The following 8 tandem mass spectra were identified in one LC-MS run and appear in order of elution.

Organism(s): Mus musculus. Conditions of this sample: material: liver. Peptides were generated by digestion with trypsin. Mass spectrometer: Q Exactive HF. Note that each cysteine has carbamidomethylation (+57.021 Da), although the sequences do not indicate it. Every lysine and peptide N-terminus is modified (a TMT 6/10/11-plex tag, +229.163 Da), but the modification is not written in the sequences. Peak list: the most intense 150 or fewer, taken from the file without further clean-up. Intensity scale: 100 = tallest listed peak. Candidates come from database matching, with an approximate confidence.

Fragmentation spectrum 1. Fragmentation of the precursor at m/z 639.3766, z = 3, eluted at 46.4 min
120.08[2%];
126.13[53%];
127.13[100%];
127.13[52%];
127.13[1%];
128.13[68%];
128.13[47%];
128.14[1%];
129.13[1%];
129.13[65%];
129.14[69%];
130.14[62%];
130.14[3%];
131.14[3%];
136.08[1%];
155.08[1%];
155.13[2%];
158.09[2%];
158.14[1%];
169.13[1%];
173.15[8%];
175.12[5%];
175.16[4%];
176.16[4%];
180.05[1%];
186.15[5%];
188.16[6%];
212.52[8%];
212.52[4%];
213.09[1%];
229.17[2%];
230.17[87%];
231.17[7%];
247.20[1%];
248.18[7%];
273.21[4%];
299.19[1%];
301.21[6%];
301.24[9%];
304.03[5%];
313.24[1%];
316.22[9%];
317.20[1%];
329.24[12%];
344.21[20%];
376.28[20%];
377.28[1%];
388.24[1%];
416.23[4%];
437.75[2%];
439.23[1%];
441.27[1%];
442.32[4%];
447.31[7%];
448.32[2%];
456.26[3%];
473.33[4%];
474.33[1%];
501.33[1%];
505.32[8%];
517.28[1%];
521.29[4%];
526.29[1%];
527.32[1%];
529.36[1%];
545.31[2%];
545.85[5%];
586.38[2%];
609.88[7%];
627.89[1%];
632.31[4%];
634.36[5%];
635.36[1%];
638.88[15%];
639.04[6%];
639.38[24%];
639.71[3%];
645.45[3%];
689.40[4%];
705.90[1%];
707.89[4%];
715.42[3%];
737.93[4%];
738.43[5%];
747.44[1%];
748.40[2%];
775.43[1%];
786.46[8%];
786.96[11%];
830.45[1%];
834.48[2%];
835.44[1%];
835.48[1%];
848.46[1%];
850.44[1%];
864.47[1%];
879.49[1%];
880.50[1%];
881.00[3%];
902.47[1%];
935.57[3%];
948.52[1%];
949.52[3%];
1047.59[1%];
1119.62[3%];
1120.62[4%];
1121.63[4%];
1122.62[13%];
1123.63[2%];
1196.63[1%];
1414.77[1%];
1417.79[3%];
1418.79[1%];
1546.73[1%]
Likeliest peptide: NPPGKESLEEK selected as M+1 (high, 99%)
Peak annotations:
reporter ion	126.13
reporter ion	127.13
reporter ion	127.13
reporter ion	127.13
reporter ion	128.13
reporter ion	128.13
reporter ion	128.14
reporter ion	129.13
reporter ion	129.13
reporter ion	129.14
reporter ion	130.14
reporter ion	130.14
reporter ion	131.14
whole tag	230.17
whole tag isotope	231.17
a1	316.22
b1	344.21
y1	376.28
y1 isotope	377.28
b2	441.27
y2	505.32
b3-NH3	521.29
y3	634.36
y3 isotope	635.36
precursor+++	639.04
precursor+++ isotope	639.38
precursor+++ 2nd isotope	639.71
y8++	689.40
b9++	705.90
y9++	737.93
int(PPGKE)	738.43
y4	747.44
y10++	786.46
y10++ isotope	786.96
y5	834.48
y5 isotope	835.48
b5-NH3	935.57

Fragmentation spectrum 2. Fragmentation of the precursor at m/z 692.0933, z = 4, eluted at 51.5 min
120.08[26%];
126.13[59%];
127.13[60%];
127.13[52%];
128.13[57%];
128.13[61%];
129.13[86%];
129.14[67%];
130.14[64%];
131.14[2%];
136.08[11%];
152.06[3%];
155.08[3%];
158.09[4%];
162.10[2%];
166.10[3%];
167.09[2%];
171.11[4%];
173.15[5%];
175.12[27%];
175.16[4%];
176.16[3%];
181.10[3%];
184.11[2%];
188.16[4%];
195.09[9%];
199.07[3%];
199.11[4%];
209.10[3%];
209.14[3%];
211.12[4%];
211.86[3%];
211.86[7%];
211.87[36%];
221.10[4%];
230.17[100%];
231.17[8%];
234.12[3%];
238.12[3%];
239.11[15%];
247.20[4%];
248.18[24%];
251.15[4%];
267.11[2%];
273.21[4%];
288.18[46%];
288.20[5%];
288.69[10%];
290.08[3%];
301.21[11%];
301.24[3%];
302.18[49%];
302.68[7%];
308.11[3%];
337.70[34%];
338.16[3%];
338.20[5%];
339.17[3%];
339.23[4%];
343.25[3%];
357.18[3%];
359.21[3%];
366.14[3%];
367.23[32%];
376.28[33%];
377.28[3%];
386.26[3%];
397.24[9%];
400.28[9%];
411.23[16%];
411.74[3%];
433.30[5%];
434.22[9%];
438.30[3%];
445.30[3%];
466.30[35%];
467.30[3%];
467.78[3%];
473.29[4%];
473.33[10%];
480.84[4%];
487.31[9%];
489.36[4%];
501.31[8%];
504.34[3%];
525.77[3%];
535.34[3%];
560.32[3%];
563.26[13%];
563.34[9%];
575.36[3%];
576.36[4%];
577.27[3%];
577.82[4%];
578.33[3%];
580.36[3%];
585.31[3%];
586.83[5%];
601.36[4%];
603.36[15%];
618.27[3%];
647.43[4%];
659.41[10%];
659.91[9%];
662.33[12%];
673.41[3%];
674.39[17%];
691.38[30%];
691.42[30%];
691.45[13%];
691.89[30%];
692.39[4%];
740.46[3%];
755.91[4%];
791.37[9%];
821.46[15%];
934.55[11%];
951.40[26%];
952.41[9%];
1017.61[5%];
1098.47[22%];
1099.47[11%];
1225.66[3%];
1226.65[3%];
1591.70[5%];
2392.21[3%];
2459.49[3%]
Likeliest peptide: HVHAFIHTPTGTHFCEVEQMR selected as M+2 (high, 99%)
Peak annotations:
immonium F	120.08
reporter ion	126.13
reporter ion	127.13
reporter ion	127.13
reporter ion	128.13
reporter ion	128.13
reporter ion	129.13
reporter ion	129.14
reporter ion	130.14
reporter ion	131.14
y1-NH3	158.09
int(TP-CO)	171.11
y1	175.12
int(TP-H2O)	181.10
int(TP)	199.11
int(HA)	209.10
int(HT-CO)	211.12
int(HT-H2O)	221.10
whole tag	230.17
whole tag isotope	231.17
int(HT)	239.11
int(IH)	251.15
int(CE)	290.08
b3++	302.18
b3++ isotope	302.68
int(FC)	308.11
b4++	337.70
b4++ isotope	338.20
int(VEQ-H2O)	339.17
a1	339.23
int(VEQ)	357.18
b1	367.23
b5++	411.23
b5++ isotope	411.74
y3	434.22
a2	438.30
b2	466.30
b2 isotope	467.30
b6++	467.78
y4	563.26
a3	575.36
b8-H2O++	577.82
b8++	586.83
b3	603.36
y9++	618.27
y5	662.33
b4	674.39
b12-H2O++	755.91
y6	791.37
b5	821.46
b6	934.55
y7	951.40
y7 isotope	952.41
y8	1098.47
y8 isotope	1099.47
y13	1591.70

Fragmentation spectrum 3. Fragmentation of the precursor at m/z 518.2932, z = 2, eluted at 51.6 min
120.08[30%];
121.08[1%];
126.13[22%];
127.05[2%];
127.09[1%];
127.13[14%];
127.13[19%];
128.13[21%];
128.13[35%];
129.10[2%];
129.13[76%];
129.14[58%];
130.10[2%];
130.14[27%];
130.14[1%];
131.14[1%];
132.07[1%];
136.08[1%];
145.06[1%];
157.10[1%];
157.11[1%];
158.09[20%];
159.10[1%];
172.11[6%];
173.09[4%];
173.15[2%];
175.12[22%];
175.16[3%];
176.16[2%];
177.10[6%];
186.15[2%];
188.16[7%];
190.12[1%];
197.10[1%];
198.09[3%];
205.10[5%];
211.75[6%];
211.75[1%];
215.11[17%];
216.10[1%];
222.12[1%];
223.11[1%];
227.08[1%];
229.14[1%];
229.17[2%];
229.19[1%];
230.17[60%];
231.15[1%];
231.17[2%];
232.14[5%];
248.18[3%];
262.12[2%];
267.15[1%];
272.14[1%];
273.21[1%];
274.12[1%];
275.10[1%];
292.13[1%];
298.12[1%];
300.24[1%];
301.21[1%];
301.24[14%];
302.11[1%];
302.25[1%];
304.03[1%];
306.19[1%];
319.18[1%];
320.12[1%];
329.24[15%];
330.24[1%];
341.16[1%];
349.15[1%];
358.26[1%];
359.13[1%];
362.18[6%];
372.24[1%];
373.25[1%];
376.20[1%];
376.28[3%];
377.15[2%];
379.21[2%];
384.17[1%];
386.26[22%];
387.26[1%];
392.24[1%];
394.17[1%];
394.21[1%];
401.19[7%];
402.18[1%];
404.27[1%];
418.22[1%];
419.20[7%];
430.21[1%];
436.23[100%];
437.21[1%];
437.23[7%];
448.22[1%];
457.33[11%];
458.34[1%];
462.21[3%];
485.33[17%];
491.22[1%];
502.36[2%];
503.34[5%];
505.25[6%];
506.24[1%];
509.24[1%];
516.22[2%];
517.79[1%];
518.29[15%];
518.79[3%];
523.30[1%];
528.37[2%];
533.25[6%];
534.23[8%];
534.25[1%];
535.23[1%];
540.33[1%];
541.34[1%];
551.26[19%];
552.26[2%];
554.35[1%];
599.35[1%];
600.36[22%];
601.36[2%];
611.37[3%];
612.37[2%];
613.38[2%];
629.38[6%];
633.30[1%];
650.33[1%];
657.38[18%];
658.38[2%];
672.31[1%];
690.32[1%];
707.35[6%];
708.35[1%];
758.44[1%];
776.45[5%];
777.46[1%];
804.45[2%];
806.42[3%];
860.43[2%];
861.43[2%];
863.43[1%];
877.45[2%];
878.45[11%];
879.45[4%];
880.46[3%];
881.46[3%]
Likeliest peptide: VGVN[Deamidated]GFGR (high, 99%)
Peak annotations:
immonium F	120.08
immonium F isotope	121.08
reporter ion	126.13
reporter ion	127.13
reporter ion	127.13
reporter ion	128.13
reporter ion	128.13
int(GV-CO)	129.10
reporter ion	129.13
reporter ion	129.14
reporter ion	130.14
reporter ion	130.14
reporter ion	131.14
int(GV)	157.10
y1-H2O	157.11
y1-NH3	158.09
y1-NH3 isotope	159.10
y1	175.12
int(GF-CO)	177.10
int(GF)	205.10
y2-NH3	215.11
whole tag	230.17
whole tag isotope	231.17
y2	232.14
int(GFG)	262.12
a1	301.24
a1 isotope	302.25
int(N[Deamidated]GF)	320.12
b1	329.24
b1 isotope	330.24
a2	358.26
y3-NH3	362.18
int(N[Deamidated]GFG)	377.15
y3	379.21
b2	386.26
b2 isotope	387.26
y4-H2O	418.22
y4-NH3	419.20
y4	436.23
y4 isotope	437.23
a3	457.33
a3 isotope	458.34
b3	485.33
precursor++	518.29
precursor++ isotope	518.79
y5-NH3	534.23
y5-NH3 isotope	535.23
y5	551.26
y5 isotope	552.26
b4	600.36
b4 isotope	601.36
a5	629.38
y6-NH3	633.30
y6	650.33
b5	657.38
b5 isotope	658.38
y7-NH3	690.32
y7	707.35
y7 isotope	708.35
a6	776.45
a6 isotope	777.46
b6	804.45

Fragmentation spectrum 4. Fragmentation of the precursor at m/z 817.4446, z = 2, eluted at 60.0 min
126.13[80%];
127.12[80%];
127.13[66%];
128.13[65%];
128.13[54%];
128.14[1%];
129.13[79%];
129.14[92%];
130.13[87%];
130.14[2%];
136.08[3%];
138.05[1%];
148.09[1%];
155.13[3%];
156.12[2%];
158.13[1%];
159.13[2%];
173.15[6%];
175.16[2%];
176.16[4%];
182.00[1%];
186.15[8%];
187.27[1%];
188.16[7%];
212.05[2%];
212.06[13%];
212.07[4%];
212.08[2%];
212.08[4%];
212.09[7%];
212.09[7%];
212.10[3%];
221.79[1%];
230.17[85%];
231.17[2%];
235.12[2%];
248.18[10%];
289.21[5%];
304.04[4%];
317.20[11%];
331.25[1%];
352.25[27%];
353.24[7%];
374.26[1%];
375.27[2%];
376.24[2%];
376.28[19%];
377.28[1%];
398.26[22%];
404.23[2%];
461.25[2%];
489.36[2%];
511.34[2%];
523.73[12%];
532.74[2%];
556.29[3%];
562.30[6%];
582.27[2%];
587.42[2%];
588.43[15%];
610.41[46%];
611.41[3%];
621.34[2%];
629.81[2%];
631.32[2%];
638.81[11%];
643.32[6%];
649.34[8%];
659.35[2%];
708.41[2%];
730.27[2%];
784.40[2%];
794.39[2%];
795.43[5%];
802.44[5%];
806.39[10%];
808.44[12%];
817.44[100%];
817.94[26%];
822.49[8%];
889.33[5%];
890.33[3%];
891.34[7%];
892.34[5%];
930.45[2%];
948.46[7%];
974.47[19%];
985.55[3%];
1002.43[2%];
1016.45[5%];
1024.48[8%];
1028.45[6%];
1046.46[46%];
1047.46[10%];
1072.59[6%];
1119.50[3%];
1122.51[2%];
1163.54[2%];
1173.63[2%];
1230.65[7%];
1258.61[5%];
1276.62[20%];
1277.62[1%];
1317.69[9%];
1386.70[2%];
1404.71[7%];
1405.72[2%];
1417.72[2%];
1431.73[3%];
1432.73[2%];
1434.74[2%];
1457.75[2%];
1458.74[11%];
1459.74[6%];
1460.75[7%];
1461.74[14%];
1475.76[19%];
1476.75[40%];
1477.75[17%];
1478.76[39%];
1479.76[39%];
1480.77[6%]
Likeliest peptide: SSGTSYPDVLK with a sodium ion in place of a proton (+21.982 Da) (unlocalised) (fairly high, 90%)
Peak annotations:
reporter ion	126.13
reporter ion	127.12
reporter ion	127.13
reporter ion	128.13
reporter ion	128.13
reporter ion	128.14
reporter ion	129.13
reporter ion	129.14
reporter ion	130.13
reporter ion	130.14
immonium Y	136.08
whole tag	230.17
whole tag isotope	231.17
a1	289.21
b1	317.20
a2	376.24
y1	376.28
y1 isotope	377.28
b2	404.23
b3	461.25
y2	489.36
b4	562.30
y3	588.43
a5	621.34
b5-H2O	631.32
b5	649.34
y10++	659.35
y4-NH3	708.41
b6-H2O	794.39
precursor-H2O++	808.44
precursor++	817.44
precursor++ isotope	817.94
y5	822.49
y6	985.55
b8-H2O	1028.45
b8	1046.46
b8 isotope	1047.46
y7	1072.59
y8	1173.63
y9	1230.65
b10	1258.61
y10	1317.69

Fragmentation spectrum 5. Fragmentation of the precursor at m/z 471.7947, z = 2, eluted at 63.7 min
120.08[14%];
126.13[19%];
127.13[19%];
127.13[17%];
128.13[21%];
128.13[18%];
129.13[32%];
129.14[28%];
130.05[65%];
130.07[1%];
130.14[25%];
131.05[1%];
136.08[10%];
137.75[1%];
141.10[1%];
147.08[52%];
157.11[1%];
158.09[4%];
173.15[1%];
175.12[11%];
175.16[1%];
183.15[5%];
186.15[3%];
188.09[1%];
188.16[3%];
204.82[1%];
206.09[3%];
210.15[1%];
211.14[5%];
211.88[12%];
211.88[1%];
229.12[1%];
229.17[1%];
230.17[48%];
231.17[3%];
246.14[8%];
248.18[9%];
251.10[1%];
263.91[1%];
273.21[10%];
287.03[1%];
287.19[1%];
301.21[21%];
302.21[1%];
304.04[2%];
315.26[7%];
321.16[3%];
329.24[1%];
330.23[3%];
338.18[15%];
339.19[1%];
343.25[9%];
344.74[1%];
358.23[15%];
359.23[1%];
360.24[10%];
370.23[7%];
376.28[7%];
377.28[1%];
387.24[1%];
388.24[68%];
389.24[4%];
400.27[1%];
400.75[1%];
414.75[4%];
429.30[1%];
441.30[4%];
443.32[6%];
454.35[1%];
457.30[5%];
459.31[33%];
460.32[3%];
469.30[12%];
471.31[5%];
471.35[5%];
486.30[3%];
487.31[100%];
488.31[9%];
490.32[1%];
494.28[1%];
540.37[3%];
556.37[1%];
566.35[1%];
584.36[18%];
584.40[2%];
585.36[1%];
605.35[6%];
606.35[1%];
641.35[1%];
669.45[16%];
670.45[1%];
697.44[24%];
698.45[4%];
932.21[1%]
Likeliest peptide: ASVPLVQ (fairly high, 95%)
Peak annotations:
reporter ion	126.13
reporter ion	127.13
reporter ion	127.13
reporter ion	128.13
reporter ion	128.13
reporter ion	129.13
reporter ion	129.14
reporter ion	130.14
y1	147.08
int(PL-CO)	183.15
int(PL)	211.14
y2-NH3	229.12
whole tag	230.17
whole tag isotope	231.17
y2	246.14
a1	273.21
b1	301.21
b1 isotope	302.21
a2	360.24
b2-H2O	370.23
b2	388.24
b2 isotope	389.24
a3	459.31
a3 isotope	460.32
b3-H2O	469.30
b3	487.31
b3 isotope	488.31
a4	556.37
b4-H2O	566.35
b4	584.36
b4 isotope	585.36
a5	669.45
a5 isotope	670.45
b5	697.44
b5 isotope	698.45

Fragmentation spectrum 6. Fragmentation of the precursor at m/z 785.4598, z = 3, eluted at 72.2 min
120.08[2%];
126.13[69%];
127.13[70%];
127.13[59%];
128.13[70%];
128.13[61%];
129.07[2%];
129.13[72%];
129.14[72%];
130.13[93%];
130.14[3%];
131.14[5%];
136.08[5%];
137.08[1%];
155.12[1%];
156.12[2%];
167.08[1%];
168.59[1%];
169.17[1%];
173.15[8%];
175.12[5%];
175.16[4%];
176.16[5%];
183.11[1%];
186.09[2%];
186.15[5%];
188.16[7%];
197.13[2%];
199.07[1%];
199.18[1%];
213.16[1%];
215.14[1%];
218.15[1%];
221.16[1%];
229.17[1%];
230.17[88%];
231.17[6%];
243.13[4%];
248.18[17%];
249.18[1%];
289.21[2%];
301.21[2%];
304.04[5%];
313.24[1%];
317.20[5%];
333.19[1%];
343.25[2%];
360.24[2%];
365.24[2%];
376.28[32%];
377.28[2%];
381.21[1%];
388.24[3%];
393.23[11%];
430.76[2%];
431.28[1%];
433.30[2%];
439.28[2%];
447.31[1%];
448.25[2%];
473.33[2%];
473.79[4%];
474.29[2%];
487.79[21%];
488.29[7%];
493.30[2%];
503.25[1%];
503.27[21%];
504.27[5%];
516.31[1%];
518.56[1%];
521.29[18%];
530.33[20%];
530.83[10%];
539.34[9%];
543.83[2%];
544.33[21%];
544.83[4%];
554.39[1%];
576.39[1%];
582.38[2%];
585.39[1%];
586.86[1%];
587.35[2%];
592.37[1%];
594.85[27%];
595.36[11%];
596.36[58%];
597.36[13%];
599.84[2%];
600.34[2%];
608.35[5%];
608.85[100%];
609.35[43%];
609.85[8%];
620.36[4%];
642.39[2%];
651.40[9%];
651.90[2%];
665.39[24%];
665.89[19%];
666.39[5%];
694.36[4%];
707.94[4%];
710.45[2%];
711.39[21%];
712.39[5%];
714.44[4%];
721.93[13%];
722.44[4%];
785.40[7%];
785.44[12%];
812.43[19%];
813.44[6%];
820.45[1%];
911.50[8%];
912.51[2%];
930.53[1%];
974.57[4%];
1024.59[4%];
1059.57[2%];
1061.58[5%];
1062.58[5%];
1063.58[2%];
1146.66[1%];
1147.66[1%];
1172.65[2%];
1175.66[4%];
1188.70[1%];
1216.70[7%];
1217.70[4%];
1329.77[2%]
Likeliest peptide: SADKNLEIIVTN[Deamidated]GYK selected as M+1 (fairly high, 90%)
Peak annotations:
reporter ion	126.13
reporter ion	127.13
reporter ion	127.13
reporter ion	128.13
reporter ion	128.13
reporter ion	129.13
reporter ion	129.14
reporter ion	130.13
reporter ion	130.14
reporter ion	131.14
immonium Y	136.08
immonium Y isotope	137.08
int(IV)	213.16
int(LE-CO)	215.14
whole tag	230.17
whole tag isotope	231.17
int(LE)	243.13
a1	289.21
b1	317.20
a2	360.24
y1	376.28
y1 isotope	377.28
b2	388.24
b4++	430.76
b5++	487.79
b5++ isotope	488.29
b3	503.27
b3 isotope	504.27
y2	539.34
b6++	544.33
b6++ isotope	544.83
int(KNL)	585.39
y3	596.36
y3 isotope	597.36
b7-H2O++	599.84
b7-NH3++	600.34
b7++	608.85
b7++ isotope	609.35
b7++ 2nd isotope	609.85
b8++	665.39
b8++ isotope	665.89
b8++ 2nd isotope	666.39
y4-NH3	694.36
y4	711.39
y4 isotope	712.39
int(KNLE)	714.44
b9++	721.93
b9++ isotope	722.44
y5	812.43
y5 isotope	813.44
y6	911.50
y6 isotope	912.51
b5	974.57
y7	1024.59
a7	1188.70
b7	1216.70
b7 isotope	1217.70
b8	1329.77

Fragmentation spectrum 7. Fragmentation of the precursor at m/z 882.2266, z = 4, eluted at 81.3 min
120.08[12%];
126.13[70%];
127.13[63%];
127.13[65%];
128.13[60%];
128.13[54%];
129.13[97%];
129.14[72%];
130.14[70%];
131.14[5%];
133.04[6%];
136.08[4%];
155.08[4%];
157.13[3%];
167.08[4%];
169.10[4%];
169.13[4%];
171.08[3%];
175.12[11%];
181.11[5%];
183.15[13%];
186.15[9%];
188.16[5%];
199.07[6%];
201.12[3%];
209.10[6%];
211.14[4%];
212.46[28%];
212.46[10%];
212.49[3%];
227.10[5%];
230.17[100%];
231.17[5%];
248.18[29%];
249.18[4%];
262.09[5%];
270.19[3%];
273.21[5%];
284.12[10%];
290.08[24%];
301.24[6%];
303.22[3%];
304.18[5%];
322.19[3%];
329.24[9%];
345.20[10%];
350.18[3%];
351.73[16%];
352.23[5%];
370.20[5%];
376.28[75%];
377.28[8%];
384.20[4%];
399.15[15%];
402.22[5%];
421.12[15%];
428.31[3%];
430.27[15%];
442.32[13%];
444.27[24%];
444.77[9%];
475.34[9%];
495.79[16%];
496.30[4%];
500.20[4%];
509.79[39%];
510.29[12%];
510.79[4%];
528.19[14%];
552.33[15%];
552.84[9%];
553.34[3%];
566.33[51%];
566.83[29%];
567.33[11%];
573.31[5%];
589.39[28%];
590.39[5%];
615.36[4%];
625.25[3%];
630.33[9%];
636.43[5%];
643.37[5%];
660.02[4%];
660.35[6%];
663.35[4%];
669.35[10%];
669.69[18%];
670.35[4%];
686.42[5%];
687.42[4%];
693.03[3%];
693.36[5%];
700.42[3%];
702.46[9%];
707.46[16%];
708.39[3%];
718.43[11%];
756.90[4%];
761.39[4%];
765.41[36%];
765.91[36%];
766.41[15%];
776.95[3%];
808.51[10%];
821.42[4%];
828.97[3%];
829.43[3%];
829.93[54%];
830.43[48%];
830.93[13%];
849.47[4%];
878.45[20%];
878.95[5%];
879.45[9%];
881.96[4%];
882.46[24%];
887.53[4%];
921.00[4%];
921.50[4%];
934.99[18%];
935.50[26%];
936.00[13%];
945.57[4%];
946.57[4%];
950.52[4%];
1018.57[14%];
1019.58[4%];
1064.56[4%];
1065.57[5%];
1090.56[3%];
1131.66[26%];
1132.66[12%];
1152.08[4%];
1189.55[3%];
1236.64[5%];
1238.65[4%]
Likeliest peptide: KDGQMLPGEDEPLHALVTANTMENVK selected as M+1 (high, 99%)
Peak annotations:
reporter ion	126.13
reporter ion	127.13
reporter ion	127.13
reporter ion	128.13
reporter ion	128.13
reporter ion	129.13
reporter ion	129.14
reporter ion	130.14
reporter ion	131.14
int(PG)	155.08
int(HA-CO)	181.11
int(LP-CO)	183.15
int(VT)	201.12
int(HA)	209.10
int(LP)	211.14
int(EP)	227.10
whole tag	230.17
whole tag isotope	231.17
int(PGE)	284.12
int(LHA)	322.19
b2++	351.73
b2++ isotope	352.23
y1	376.28
y1 isotope	377.28
int(PGED)	399.15
b4++	444.27
b4++ isotope	444.77
y2	475.34
b5++	509.79
b5++ isotope	510.29
b5++ 2nd isotope	510.79
int(PGEDE)	528.19
b6++	566.33
b6++ isotope	566.83
b6++ 2nd isotope	567.33
y3	589.39
y3 isotope	590.39
int(PGEDEP)	625.25
b8++	643.37
b14+++	669.35
b14+++ isotope	669.69
b15+++	693.03
b15+++ isotope	693.36
y4-H2O	700.42
b2	702.46
y4	718.43
b10++	765.41
b10++ isotope	765.91
b10++ 2nd isotope	766.41
b11-NH3++	821.42
b11++	829.93
b11++ isotope	830.43
b11++ 2nd isotope	830.93
y5	849.47
b12++	878.45
b12++ isotope	878.95
b12++ 2nd isotope	879.45
b4	887.53
b13++	934.99
b13++ isotope	935.50
b13++ 2nd isotope	936.00
y6	950.52
b5	1018.57
b5 isotope	1019.58
y7	1064.56
y7 isotope	1065.57
b6	1131.66
b6 isotope	1132.66
y9	1236.64

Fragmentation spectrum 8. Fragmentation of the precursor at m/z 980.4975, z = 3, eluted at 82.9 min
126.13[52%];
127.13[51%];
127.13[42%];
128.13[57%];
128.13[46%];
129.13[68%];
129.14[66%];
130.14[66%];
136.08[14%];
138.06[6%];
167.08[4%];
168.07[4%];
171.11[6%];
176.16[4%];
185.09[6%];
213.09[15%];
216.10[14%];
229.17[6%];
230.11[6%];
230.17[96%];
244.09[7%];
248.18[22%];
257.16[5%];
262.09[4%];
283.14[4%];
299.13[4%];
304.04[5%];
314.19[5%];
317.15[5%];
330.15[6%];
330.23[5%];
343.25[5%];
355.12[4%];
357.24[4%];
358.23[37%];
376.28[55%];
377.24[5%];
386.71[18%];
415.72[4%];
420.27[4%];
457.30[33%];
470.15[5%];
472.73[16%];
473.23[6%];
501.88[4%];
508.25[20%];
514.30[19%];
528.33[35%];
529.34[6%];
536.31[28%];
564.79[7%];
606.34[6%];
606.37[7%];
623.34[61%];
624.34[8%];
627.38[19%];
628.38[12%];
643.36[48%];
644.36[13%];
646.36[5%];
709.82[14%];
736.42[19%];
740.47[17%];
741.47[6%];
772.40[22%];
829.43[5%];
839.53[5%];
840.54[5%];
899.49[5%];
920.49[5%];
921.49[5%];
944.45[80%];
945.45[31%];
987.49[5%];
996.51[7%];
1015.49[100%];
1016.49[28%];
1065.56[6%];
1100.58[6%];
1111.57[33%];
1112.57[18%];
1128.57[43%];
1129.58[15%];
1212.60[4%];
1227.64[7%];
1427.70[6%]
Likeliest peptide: FHLIVNEECTEMTAIGEQTEK selected as M+2 (fairly high, 85%)
Peak annotations:
reporter ion	126.13
reporter ion	127.13
reporter ion	127.13
reporter ion	128.13
reporter ion	128.13
reporter ion	129.13
reporter ion	129.14
reporter ion	130.14
whole tag	230.17
b3++	314.19
y1	376.28
b1	377.24
b5++	420.27
b2	514.30
b8++	606.34
y3	606.37
b3	627.38
b3 isotope	628.38
b4	740.47
b4 isotope	741.47
b5	839.53
b5 isotope	840.54
y6	920.49
y6 isotope	921.49
b14-NH3++	944.45
y19++	1212.60